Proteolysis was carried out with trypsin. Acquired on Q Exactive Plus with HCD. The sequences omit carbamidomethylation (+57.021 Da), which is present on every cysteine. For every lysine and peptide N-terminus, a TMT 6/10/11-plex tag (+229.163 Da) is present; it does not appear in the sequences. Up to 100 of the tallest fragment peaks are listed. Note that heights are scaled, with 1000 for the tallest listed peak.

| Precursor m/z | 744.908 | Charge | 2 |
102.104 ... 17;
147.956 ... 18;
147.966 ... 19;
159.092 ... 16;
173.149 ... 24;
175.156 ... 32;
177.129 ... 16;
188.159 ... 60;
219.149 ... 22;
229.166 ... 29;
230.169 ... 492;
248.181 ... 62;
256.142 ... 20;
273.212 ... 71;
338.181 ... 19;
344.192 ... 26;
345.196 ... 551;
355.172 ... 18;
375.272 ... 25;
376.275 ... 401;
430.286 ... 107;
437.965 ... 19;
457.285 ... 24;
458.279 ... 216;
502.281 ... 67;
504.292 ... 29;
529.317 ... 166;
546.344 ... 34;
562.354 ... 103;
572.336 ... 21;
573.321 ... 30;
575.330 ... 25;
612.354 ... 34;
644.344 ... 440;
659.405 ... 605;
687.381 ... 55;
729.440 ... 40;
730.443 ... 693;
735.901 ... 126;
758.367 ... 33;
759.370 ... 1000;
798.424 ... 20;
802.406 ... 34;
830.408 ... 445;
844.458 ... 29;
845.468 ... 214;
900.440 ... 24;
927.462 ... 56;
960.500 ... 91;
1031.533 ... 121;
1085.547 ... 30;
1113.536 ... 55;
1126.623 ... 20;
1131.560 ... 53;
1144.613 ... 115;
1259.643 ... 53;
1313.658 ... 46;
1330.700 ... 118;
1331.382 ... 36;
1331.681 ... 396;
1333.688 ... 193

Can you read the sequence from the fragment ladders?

Since the precursor at m/z 744.908 has charge 2+, its neutral mass is 1487.801 Da.

y series, C-terminal residue first, counted from water plus a proton (19.018):
y1 376.275: +357.257 = K(+229.16)
y2 562.354: +186.079 = W
y3 659.405: +97.051 = P
y4 730.443: +71.038 = A
y5 845.468: +115.025 = D
y6 960.500: +115.032 = D
y7 1031.533: +71.033 = A
y8 1144.613: +113.080 = L/I
MH+ - last y ion: 344.20 = D with the terminal +229.16

b ions: N-terminus first, starting mass one proton (1.007):
b1 345.196: +344.189 = D with the terminal +229.16
b2 458.279: +113.083 = L/I
b3 529.317: +71.038 = A
b4 644.344: +115.027 = D
b5 759.370: +115.026 = D
b6 830.408: +71.038 = A
b7 927.462: +97.054 = P
b8 1113.536: +186.074 = W
Difference between MH+ less water and the last b ion: 357.26 = K(+229.16)

The peptide that matches is DLADDAPWK, with a calculated mass of 1487.803 Da. The steps do not tell L from I, so the letters chosen there are not shown by the ladders.

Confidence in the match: near certain, 99%
Assignments:
ion	m/z
b5	759.37
y4	730.44
y3	659.41
b1	345.20
tag ion	230.17
b6	830.41
b4	644.34
y1	376.28
b2	458.28
y5	845.47
b3	529.32
prec-H2O++	735.90
y7	1031.53
y8	1144.61
a2	430.29
y2	562.35
y6	960.50
b7	927.46
b8	1113.54
a8	1085.55
W immonium	159.09